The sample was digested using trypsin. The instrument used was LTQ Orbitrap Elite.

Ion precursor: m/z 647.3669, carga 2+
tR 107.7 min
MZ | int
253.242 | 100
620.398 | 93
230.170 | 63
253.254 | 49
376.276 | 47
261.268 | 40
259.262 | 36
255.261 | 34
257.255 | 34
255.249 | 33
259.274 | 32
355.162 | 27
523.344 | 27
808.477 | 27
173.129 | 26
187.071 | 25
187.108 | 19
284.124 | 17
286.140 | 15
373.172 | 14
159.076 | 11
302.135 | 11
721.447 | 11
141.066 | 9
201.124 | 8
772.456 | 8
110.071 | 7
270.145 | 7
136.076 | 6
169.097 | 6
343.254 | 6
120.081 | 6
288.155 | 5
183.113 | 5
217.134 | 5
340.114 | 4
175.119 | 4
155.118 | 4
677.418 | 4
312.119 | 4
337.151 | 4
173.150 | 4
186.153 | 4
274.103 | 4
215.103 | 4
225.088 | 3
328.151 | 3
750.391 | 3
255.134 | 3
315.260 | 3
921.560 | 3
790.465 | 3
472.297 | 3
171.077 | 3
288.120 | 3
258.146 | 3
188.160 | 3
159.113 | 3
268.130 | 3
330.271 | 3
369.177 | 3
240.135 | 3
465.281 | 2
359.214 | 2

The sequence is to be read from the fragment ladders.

Neutral mass 1292.719 Da (precursor m/z 647.3669, 2+).

With water plus a proton (19.018) as the starting point, the y ladder from the C-terminus reads:
y1 376.276: +357.258 = K(+229.16)
y2 523.344: +147.068 = F
y3 620.398: +97.054 = P
y4 721.447: +101.049 = T
y5 808.477: +87.030 = S
y6 921.560: +113.083 = L/I
Remaining mass between the last y ion and MH+: 372.17 = perhaps W + W

The b-ion series, read from the N-terminus, with a start of 1.007 (one proton):
b 187.071: +186.064 = a gap (could be W, or A + D, or E + G, in either order)
b 286.140: +99.069 = V
b 373.172: +87.032 = S

So far the sequence reads (186.064 Da)VSLSTPFK[TMT6plex], with masses in place of the unread parts. Each L may be isoleucine.

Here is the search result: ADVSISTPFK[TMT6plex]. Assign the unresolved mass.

186.064 Da is AD, whose residues add up to 186.064.
Total: 1292.718 Da calculated, 1292.719 Da from the precursor.

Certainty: 0.99
Ions assigned: 120.081 F immonium | 159.076 a2 | 187.071 b2 | 230.170 intact tag | 258.146 a3 | 268.130 b3-H2O | 270.145 int(SIS-H2O) | 284.124 int(DVS-H2O) | 286.140 b3 | 288.155 int(SIS) | 302.135 int(DVS) | 355.162 b4-H2O | 373.172 b4 | 376.276 y1 | 523.344 y2 | 620.398 y3 | 721.447 y4 | 790.465 y5-H2O | 808.477 y5 | 921.560 y6